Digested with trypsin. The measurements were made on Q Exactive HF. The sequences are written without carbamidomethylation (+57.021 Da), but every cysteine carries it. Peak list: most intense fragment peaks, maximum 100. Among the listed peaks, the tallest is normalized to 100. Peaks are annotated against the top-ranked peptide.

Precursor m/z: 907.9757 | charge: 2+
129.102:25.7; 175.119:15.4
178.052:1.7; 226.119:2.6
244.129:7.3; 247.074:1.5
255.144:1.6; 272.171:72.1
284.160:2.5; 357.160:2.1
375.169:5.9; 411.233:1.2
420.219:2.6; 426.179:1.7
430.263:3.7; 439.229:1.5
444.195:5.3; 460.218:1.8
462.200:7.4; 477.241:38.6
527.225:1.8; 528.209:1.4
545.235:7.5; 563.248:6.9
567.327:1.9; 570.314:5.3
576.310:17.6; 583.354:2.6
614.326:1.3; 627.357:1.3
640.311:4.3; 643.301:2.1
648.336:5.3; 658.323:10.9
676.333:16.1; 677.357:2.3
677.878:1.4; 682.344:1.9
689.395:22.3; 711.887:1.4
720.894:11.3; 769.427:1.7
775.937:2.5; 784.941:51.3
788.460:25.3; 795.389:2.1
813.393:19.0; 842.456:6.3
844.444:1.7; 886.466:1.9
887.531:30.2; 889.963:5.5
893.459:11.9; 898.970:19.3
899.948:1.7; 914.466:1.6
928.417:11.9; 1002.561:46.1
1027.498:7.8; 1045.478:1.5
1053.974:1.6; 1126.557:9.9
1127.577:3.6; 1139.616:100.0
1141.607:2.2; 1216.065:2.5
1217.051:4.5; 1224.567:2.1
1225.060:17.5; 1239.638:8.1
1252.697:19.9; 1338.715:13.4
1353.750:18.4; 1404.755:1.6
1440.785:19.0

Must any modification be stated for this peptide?
No modification to report.

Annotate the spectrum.
- y1+, 175.119
- y4+, 420.219
- y5+, 477.241
- y6+, 576.310
- y7+, 689.395
- y8+, 788.460
- y9+, 887.531
- y10+, 1002.561
- y11+, 1139.616
- y11++, 570.314
- y12+, 1252.697
- y13+, 1353.750
- y14+, 1440.785
- y14++, 720.894
- y15++, 784.941
- y16++, 842.456
- b2+, 247.074
- b3+, 375.169
- b4+, 462.200
- b5+, 563.248
- b6+, 676.333
- b7+, 813.393
- b8+, 928.417
- b9+, 1027.498
- b10+, 1126.557
- b11+, 1239.638
- b12+, 1338.715
- y5-NH3+, 460.218
- y14-H2O++, 711.887
- y15-H2O++, 775.937
- b3-H2O+, 357.160
- b4-H2O+, 444.195
- b5-H2O+, 545.235
- b6-H2O+, 658.323
- b7-H2O+, 795.389
- a6+, 648.336
- parent-H2O++, 898.970
- internal DK, 244.129
- internal KSTI, 430.263
- internal STIH, 439.229

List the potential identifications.
1. MDKSTIHDVVLVGGSTR	firm

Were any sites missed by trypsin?
The chain stayed uncut after K3, which makes 1.

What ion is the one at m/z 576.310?
That peak, m/z 576.310, is y6+: the last 6 residues (VGGSTR), charge 1+.

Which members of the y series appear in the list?
y1, y4, y5, y6, y7, y8, y9, y10, y11, y12, y13, y14, y15 and y16.